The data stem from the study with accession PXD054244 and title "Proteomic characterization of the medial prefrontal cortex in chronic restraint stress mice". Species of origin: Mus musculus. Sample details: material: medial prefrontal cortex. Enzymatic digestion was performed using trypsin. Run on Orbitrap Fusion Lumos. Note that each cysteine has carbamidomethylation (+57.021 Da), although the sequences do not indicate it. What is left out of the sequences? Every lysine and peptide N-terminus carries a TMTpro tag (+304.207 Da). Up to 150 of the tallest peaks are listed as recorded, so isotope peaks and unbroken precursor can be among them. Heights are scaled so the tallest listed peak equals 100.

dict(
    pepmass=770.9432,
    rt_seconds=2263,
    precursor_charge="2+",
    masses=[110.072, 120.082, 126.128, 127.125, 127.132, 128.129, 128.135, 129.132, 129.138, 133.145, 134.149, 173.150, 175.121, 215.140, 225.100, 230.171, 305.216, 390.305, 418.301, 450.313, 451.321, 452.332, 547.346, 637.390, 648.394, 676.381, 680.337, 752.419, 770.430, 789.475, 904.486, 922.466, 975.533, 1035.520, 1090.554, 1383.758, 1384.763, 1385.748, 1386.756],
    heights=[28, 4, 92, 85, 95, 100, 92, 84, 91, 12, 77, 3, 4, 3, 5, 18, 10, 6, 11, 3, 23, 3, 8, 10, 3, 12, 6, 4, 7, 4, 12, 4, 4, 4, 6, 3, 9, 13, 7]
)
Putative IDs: {"LEELDADK": 0.99}
PTMs: only the fixed ones
Elemental formula: C55[13C]14H115N11[15N]4O23
Precursor mass error: +5.0 ppm
Intensity explained: 87%
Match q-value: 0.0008
Precursor neutral mass: 1539.872 Da
Peaks accounted for: 126.128 tag reporter, 127.125 tag reporter, 127.132 tag reporter, 128.129 tag reporter, 128.135 tag reporter, 129.132 tag reporter, 129.138 tag reporter, 133.145 tag reporter, 134.149 tag reporter, 305.216 cleaved tag, 390.305 a1, 418.301 b1, 451.321 y1, 547.346 b2, 637.390 y3, 648.394 a3, 676.381 b3, 752.419 y4, 789.475 b4, 904.486 b5, 975.533 b6, 1090.554 b7